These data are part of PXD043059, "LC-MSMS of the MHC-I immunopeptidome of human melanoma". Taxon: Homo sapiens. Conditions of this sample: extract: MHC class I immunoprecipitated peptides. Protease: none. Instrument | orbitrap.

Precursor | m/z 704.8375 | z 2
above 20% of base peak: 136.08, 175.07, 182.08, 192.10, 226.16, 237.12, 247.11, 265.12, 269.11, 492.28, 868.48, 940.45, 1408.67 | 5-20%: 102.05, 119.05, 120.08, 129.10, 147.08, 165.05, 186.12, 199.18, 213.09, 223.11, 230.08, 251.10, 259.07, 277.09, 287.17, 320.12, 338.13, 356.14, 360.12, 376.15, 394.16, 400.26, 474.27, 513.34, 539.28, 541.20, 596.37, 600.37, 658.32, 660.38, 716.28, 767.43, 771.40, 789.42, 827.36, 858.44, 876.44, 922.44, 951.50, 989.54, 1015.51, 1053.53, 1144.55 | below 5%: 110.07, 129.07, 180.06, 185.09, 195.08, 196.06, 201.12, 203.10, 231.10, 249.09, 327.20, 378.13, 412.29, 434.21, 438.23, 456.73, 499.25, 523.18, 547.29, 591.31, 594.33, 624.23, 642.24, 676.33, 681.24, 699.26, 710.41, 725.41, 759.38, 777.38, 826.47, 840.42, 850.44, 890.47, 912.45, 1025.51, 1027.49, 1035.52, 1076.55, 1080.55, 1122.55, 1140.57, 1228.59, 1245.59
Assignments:
  102.05 imm(E)
  136.08 imm(Y)
  147.08 int(SS-CO)
  175.07 int(SS)
  182.08 y1
  186.12 int(GK)
  201.12 int(IS)
  203.10 int(TE-CO)
  213.09 int(TE-H2O)
  231.10 int(TE)
  237.12 a2
  247.11 b2-H2O
  249.09 int(M(+15.99)T)
  251.10 y2-H2O
  259.07 int(EM(+15.99)-H2O)
  265.12 b2
  269.11 y2
  277.09 int(EM(+15.99))
  287.17 int(TGK)
  338.13 y3-H2O
  356.14 y3
  360.12 int(TEM(+15.99)-H2O)
  376.15 b3-H2O
  378.13 int(TEM(+15.99))
  394.16 b3
  400.26 int(TGKL)
  412.29 int(GKLI)
  434.21 int(M(+15.99)TGK)
  499.25 y9-H2O++
  523.18 b4-H2O
  541.20 b4
  624.23 b5-H2O
  642.24 b5
  681.24 b6-H2O
  699.26 b6
  710.41 y6
  767.43 y7
  827.36 b7
  868.48 y8
  876.44 b8-CH4SO
  912.45 a8
  922.44 b8-H2O
  940.45 b8
  989.54 b9-CH4SO
  1015.51 y9
  1035.52 b9-H2O
  1053.53 b9
  1080.55 y10-CH4SO
  1122.55 b10-H2O
  1140.57 b10
  1144.55 y10
  1228.59 y11-NH3
  1245.59 y11
  1408.67 precursor
Top hit: YTEM(+15.99)TGKLISSY (0.99)
Molecular formula: C62H97N13O22S; Calculated mass: 1407.6592 Da; Error: +0.9 ppm; Matched intensity: 68%; Bond coverage: 11 of 11; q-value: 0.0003; Protein: Transmembrane protein 209 (TMEM209, Q96SK2); Location: 44-55; Protein's organism: Homo sapiens; Measured neutral mass: 1407.660 Da